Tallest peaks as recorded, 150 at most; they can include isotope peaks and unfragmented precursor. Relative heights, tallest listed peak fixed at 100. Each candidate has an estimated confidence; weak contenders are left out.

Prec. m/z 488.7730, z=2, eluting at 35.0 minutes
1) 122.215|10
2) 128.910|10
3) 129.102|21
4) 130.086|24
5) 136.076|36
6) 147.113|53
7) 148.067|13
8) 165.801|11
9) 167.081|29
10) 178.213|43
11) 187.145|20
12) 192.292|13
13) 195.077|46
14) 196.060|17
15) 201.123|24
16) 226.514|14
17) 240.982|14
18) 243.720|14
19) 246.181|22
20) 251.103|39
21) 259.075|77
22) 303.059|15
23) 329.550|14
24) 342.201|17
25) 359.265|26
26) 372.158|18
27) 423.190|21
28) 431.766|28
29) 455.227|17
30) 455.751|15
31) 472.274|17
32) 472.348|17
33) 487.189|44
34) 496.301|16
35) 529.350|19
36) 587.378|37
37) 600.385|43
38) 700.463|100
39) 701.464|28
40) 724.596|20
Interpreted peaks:
* 129.10 = y1-H2O
* 130.09 = y1-NH3
* 147.11 = y1
* 246.18 = y2
* 259.08 = b2-H2O
* 342.20 = LDI internal
* 359.27 = y3
* 372.16 = b3-H2O
* 472.35 = y4
* 587.38 = y5
* 700.46 = y6
* 701.46 = y6 isotope
Ranking:
#1 EM(ox)LDILVK, secure
Modifications: oxidation on M2
Calculated mass: 975.5311 Da
Precursor mass error: +0.4 ppm
Share of listed intensity explained: 41%
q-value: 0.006
Order taken from the database: E1-M2

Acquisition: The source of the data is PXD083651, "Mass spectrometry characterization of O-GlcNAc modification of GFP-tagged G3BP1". The study's record names Homo sapiens and Rattus norvegicus. Conditions of this sample: strain: H9c2; material: cardiomyoblast cells, GFP-Trap eluate gel band; genotype: overexpression of human EGFP-G3BP1 (adenovirus); dose: MOI 50; time: 24 h after transduction; medium: DMEM with 10% fetal bovine serum; extract: GFP-Trap pull-down, in-gel trypsin digest; fraction: gel bands a-b (~79 kDa doublet). Digestion: trypsin. Instrument and fragmentation method: Orbitrap Fusion Lumos, HCD.